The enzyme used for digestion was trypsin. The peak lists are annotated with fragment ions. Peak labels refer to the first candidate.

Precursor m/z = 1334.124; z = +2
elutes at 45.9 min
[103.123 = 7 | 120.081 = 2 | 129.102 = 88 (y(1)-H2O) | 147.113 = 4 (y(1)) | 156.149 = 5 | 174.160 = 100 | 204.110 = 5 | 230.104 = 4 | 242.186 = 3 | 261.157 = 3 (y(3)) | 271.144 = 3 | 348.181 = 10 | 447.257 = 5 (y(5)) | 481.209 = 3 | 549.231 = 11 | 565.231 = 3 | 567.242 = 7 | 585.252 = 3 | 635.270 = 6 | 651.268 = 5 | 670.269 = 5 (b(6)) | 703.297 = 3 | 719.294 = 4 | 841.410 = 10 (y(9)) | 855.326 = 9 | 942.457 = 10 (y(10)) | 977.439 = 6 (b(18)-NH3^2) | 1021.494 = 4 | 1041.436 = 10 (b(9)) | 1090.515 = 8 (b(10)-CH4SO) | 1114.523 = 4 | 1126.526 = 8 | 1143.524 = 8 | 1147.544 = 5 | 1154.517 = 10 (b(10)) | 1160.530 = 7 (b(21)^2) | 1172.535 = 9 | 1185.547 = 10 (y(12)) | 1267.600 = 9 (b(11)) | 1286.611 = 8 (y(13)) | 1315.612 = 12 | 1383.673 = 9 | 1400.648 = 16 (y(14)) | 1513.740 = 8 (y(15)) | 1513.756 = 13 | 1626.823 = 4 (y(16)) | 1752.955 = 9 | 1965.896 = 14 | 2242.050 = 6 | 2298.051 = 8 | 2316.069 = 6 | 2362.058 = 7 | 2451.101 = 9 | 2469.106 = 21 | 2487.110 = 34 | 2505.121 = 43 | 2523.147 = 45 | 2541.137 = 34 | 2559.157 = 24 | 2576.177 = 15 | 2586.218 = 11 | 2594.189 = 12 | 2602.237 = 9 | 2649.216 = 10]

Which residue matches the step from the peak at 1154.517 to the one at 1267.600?
The separation is 113.083, consistent with leucine or isoleucine (L/I) at residue mass 113.084.

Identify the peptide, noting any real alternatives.
M[Oxidation]AEHNANAWLINTGWTGSSYVSGGK 0.90